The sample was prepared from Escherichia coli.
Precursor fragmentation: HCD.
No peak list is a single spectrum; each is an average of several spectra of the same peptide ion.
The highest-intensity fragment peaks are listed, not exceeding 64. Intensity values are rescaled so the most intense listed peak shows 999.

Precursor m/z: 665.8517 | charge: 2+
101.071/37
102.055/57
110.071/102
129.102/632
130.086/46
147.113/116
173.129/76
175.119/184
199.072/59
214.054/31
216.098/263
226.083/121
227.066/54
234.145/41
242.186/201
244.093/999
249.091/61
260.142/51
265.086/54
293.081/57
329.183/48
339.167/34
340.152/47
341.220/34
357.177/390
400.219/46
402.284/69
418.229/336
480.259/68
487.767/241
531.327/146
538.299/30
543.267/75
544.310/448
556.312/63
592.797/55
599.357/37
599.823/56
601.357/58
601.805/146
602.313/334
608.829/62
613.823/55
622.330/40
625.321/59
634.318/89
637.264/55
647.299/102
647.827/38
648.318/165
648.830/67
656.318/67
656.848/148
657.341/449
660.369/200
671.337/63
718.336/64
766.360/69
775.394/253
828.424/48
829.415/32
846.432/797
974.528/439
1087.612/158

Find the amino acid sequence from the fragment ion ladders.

With a charge of 2+, the precursor at m/z 665.8517 amounts to 1329.689 Da as a neutral molecule.

We read the y series from the C-terminus, starting from water plus a proton (19.018):
y1 147.113: +128.095 = K
y3 402.284: +255.171 = a mass that would fit R + V
y4 531.327: +129.043 = E
y5 660.369: +129.042 = E
y6 775.394: +115.025 = D
y7 846.432: +71.038 = A
y8 974.528: +128.096 = K
y9 1087.612: +113.084 = L/I
Remainder from the last y ion to MH+: 243.08 = a mass that would fit D + Q, or E + N, or G + W

Starting from a proton (1.007), the b series reads from the N-terminus:
b2 244.093: +243.086 = a mass that would fit D + Q, or E + N, or G + W
b3 357.177: +113.084 = L/I
b5 556.312: +199.135 = a mass that would fit A + K
b6 671.337: +115.025 = D

Putting the steps together: <243.086>LKADEE<255.171>K. This is not a full sequence. Mass does not tell L from I, so L stands for either.

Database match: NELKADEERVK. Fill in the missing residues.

- NE: calculated 243.086, observed 243.086
- RV: calculated 255.170, observed 255.171
Total: 1329.689 Da calculated, 1329.689 Da from the precursor.

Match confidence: 99%
Fragment matches:
b2	244.093
y7	846.432
y1-H2O	129.102
parent-NH3^2	657.341
y9^2	544.310
y8	974.528
b3	357.177
a2	216.098
y6	775.394
y8^2	487.767
int. LK	242.186
y5	660.369
y9	1087.612
parent-H2O^2	656.848
y4	531.327
b2-H2O	226.083
y1	147.113
b9^2	543.267
y3	402.284
b5	556.312
b6	671.337
y10^2	608.829
E immonium	102.055
y10-H2O^2	599.823
b10^2	592.797
b2-NH3	227.066
a3	329.183
y7-H2O	828.424
b3-NH3	340.152
y1-NH3	130.086
b3-H2O	339.167
y7-NH3	829.415
b5-H2O	538.299